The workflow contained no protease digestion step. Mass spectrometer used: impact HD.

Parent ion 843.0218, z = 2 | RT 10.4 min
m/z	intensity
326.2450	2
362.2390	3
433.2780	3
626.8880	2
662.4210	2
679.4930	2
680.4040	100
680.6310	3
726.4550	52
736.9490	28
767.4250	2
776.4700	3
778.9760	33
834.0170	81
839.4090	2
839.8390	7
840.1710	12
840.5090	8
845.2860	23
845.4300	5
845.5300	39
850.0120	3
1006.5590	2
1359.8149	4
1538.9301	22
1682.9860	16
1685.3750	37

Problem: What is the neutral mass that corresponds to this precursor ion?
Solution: (m/z − 1.00728) × 2 = 1684.029 Da.

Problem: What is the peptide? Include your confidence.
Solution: VLLPKKTESQKAKSK
Chance of being right: 99%
Could also be: none

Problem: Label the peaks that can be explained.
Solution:
  680.4040 y12++
  834.0170 precursor-H2O++
  726.4550 b13++
  736.9490 y13++
  1538.9301 b14
  1359.8149 y12
  433.2780 y4
  362.2390 y3
  776.4700 y7
  679.4930 b6
  1006.5590 y9
  662.4210 b12++
  326.2450 b3
  626.8880 b11++

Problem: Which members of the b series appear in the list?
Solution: b3, b6, b11, b12, b13 and b14.

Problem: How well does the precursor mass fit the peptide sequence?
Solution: With a calculated m/z of 843.0196, the error comes to +2.6 ppm.

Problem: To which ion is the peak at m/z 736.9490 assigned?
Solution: m/z 736.9490 represents y13++, namely the last 13 residues (LPKKTESQKAKSK), charge 2+.